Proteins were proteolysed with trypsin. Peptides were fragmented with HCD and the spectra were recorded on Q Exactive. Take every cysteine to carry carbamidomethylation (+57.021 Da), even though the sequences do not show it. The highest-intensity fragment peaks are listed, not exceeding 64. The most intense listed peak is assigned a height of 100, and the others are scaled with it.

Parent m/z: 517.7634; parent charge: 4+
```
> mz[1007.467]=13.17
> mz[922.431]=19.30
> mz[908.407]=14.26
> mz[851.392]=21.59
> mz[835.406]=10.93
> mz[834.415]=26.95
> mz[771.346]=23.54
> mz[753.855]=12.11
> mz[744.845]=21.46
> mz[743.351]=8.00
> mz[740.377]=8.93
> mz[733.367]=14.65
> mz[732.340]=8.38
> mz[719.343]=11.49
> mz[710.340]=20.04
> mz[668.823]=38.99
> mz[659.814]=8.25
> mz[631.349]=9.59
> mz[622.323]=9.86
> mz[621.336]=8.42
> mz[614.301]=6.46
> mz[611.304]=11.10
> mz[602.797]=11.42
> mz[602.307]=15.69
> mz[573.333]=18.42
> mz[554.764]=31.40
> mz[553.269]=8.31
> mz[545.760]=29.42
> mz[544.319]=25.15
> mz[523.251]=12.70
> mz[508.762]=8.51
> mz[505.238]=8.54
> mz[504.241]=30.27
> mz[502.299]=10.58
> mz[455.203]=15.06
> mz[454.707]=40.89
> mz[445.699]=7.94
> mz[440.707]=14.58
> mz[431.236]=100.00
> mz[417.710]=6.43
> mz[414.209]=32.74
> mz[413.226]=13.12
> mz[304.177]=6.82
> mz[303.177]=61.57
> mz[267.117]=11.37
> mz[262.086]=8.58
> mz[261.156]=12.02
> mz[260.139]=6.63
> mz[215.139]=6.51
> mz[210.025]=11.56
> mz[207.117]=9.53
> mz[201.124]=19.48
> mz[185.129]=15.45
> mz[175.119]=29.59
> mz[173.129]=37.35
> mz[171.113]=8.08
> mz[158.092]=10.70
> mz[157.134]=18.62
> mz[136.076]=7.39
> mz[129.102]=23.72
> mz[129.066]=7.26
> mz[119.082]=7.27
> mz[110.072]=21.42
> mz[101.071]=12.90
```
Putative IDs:
#1 ECREPVHVTLDTSLQGAR [0.99]
Formula: C85H142N28O30S
Share of listed intensity explained: 64%
Bond coverage: 11 of 17
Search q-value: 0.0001
Measured neutral mass: 2067.024 Da
Ions assigned:
101.071 imm(Q)
110.072 imm(H)
129.066 GA internal
158.092 y1-NH3
173.129 VT-CO internal
175.119 y1
201.124 VT internal
215.139 TL internal
262.086 a2
303.177 y3
413.226 y4-H2O
414.209 y4-NH3
431.236 y4
445.699 b7-H2O++
454.707 b7++
504.241 b8++
544.319 y5
545.760 b9-H2O++
554.764 b9++
602.307 b10-H2O++
602.797 b10-NH3++
611.304 b10++
631.349 y6
659.814 b11-H2O++
668.823 b11++
710.340 b12-H2O++
719.343 b12++
743.351 a6
753.855 b13-H2O++
771.346 b6
908.407 b7
1007.467 b8